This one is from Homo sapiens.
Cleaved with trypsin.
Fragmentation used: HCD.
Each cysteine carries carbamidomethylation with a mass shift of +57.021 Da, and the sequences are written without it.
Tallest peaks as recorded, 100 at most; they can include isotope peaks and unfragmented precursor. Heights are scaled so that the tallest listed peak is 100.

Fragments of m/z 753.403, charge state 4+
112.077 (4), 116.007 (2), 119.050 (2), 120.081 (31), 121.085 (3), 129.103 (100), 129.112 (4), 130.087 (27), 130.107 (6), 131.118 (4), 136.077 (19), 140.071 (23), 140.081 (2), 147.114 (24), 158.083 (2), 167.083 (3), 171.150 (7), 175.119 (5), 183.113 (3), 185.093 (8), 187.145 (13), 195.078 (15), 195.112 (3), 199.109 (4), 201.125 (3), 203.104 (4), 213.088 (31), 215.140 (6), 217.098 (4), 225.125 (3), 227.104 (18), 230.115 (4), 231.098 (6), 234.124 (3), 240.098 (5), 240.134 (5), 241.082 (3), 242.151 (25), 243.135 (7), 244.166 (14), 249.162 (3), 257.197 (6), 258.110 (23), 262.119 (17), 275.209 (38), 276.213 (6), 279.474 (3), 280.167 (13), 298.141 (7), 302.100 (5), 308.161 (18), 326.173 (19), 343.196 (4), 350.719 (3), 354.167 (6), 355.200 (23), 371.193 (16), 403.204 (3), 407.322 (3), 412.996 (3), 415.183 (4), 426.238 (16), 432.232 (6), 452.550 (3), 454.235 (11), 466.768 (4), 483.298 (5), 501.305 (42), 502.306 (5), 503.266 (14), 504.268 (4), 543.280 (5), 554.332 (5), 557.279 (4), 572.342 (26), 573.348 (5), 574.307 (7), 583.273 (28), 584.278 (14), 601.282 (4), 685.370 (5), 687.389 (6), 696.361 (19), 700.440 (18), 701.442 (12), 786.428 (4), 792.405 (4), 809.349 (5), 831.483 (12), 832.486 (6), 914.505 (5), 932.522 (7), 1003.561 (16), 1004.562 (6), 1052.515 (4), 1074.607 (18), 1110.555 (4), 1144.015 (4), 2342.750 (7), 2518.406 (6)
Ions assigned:
y1+ +K	147.114
y2+ +K	275.209
y4+ +PE	501.305
y5+ +A	572.342
y6+ +K	700.440
y6++	350.719
y7+ +M	831.483
y8+ +T	932.522
y8++	466.768
y9+ +A	1003.561
y10+ +A	1074.607
b2+ +ET	231.098
b5+ +LQE	601.282
b8++ +LYK	503.266
y1-H2O+	129.103
y1-NH3+	130.087
y2-H2O+	257.197
y4-H2O+	483.298
y4-H2O++	242.151
y5-H2O+	554.332
y8-H2O+	914.505
b2-H2O+	213.088
b3-H2O+	326.173
b4-H2O+	454.235
b5-H2O+	583.273
b6-H2O+	696.361
a2+	203.104
int TL-CO	187.145
int PE-CO	199.109
int TL	215.140
int EL-H2O	225.125
int PE	227.104
int QE-CO	230.115
int QE-H2O	240.098
int EL	243.135
int QE	258.110
int APE	298.141
int GDE	302.100
int TLQ	343.196
int PEK	355.200
int LQE	371.193
int GDEI	415.183
int KAPE	426.238
int ATMK	432.232
imm F	120.081
imm Y	136.077
imm F 13C	121.085
y1-H2O+ 13C	130.107
y2+ 13C	276.213
y4+ 13C	502.306
y5+ 13C	573.348
b5-H2O+ 13C	584.278
y6+ 13C	701.442
y7+ 13C	832.486
y9+ 13C	1004.562
Candidate peptides:
1. ETLQELYKEFKGDEILAATMKAPEKK (90%)
Modifications: none | Molecular formula: C135H220N32O43S | Backbone bonds with an ion: 12 of 25 | Neutral mass: 3009.583 Da | Residues whose order the peaks leave open: E1-T2, L3-E5, L6-K8, E9-L16, P23-E24